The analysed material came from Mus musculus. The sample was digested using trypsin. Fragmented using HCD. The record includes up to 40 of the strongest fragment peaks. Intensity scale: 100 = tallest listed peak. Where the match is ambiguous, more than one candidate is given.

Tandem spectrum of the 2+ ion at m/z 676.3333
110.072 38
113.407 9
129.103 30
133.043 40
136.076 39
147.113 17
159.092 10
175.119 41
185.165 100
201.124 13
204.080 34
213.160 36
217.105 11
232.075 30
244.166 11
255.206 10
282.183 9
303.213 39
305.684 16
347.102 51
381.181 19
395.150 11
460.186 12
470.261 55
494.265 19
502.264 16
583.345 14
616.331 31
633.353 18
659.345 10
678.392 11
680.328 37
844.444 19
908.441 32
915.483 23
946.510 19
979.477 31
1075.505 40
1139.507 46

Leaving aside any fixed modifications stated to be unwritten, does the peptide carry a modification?
Yes, list carbamidomethylation on C3 and oxidation on M11.

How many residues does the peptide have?
It contains 12 residues.

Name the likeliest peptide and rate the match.
LVC[Carbamidomethyl]ADIADISM[Oxidation]K [0.99]

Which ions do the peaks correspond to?
129.103 (y1-H2O), 133.043 (immonium C(cam)), 147.113 (y1), 185.165 (a2), 213.160 (b2), 347.102 (int C[Carbamidomethyl]AD), 381.181 (y3), 460.186 (int C[Carbamidomethyl]ADI), 494.265 (y4), 616.331 (y6-CH4SO), 680.328 (y6), 844.444 (y8-CH4SO), 908.441 (y8), 915.483 (y9-CH4SO), 979.477 (y9), 1075.505 (y10-CH4SO), 1139.507 (y10)